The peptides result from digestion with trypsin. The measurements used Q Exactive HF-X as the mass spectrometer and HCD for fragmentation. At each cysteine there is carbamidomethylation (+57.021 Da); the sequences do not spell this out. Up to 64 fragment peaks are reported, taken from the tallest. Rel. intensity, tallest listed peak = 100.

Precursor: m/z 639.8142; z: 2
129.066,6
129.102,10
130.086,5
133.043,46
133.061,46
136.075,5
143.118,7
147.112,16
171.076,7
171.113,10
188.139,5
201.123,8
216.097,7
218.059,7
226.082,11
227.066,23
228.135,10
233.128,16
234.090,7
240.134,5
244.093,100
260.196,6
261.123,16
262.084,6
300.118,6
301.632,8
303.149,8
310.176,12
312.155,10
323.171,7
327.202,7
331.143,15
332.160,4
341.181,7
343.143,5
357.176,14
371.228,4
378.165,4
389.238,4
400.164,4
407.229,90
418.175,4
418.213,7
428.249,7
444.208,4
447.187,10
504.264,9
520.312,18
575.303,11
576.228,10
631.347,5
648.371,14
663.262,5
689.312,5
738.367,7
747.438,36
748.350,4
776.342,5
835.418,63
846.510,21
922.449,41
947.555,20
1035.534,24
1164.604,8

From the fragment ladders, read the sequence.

The precursor sits at m/z 639.8142 with charge 2+, so the neutral mass is 1277.614 Da.

y ladder as read from the C-terminus, with water plus a proton (19.018) as the base:
y1 147.112: +128.094 = K
y2 260.196: +113.084 = L/I
y3 389.238: +129.042 = E
y4 504.264: +115.026 = D
y5 575.303: +71.039 = A
y6 738.367: +163.064 = Y
y7 835.418: +97.051 = P
y8 922.449: +87.031 = S
y9 1035.534: +113.085 = L/I
The whole peptide (MH+) lies 243.09 above the last y ion, matching a mass that would fit D + Q, or E + N, or G + W

Stepping through the b ions from the N-terminus, beginning from a proton (1.007):
b2 244.093: +243.086 = a mass that would fit D + Q, or E + N, or G + W
b3 357.176: +113.083 = L/I
b4 444.208: +87.032 = S

Reading, N- to C-terminus: [243.086 Da]LSPYADELK (unresolved stretches are given as masses). Any L could be I.

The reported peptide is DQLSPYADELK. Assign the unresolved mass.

243.086 Da is DQ, whose residues add up to 243.086.
Its calculated mass is 1277.614 Da, and the precursor gives 1277.614.

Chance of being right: 0.99
Annotated peaks: 244.09 (b2), 835.42 (y7), 922.45 (y8), 1035.53 (y9), 227.07 (b2-17), 147.11 (y1), 357.18 (b3), 575.30 (y5), 226.08 (b2-18), 129.10 (y1-18), 576.23 (internal PYADE), 447.19 (internal PYAD), 504.26 (y4), 418.21 (y7^2), 738.37 (y6), 216.10 (a2), 260.20 (y2), 136.08 (imm. Y), 130.09 (y1-17), 689.31 (internal PYADEL), 389.24 (y3), 371.23 (y3-18), 332.16 (internal PYA), 444.21 (b4)